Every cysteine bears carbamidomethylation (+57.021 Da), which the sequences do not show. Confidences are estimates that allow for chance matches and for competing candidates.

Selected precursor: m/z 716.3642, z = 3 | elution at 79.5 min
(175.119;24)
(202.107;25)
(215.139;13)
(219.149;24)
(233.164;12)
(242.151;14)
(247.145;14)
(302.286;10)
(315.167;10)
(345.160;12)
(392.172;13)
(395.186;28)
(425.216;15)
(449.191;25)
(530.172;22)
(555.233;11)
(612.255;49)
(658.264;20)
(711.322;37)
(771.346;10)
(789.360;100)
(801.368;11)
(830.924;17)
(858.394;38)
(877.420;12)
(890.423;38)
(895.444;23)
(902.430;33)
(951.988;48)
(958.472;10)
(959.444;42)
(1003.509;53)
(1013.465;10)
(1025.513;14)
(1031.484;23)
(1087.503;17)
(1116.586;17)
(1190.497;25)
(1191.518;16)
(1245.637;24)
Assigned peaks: 789.360 (y7) | 395.186 (y7++) | 902.430 (y8) | 1031.484 (y9) | 890.423 (b8) | 1003.509 (b9) | 1116.586 (b10) | 1245.637 (b11) | 771.346 (y7-H2O) | 1013.465 (y9-H2O) | 530.172 (internal PSDDD) | 658.264 (internal PSDDDK)
Candidate peptides:
  KIGEFEADLIELPSDDDKL - probable, 90%
Chemical formula: C95H151N21O35
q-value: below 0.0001
Protein: Uncharacterized protein (Esi_0012_0033, D8LDF5)
Residues: 332-350
Order not shown by the fragments: K1-D8, P13-L19

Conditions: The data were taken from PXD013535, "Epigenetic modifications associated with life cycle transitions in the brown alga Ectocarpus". Organism(s): Ectocarpus siliculosus. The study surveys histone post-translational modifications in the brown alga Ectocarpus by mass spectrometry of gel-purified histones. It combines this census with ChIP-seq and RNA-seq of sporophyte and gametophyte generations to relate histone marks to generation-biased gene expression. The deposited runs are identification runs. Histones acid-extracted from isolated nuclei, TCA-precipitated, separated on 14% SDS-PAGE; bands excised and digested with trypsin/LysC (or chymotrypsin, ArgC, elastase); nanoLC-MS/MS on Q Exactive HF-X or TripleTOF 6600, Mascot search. Recorded for this sample: strain: Ec32; material: histones from isolated nuclei; extract: acid-extracted histones, SDS-PAGE gel band, protease digest. The protein sample was treated with trypsin for digestion. Recorded with HCD fragmentation (instrument: Q Exactive HF-X).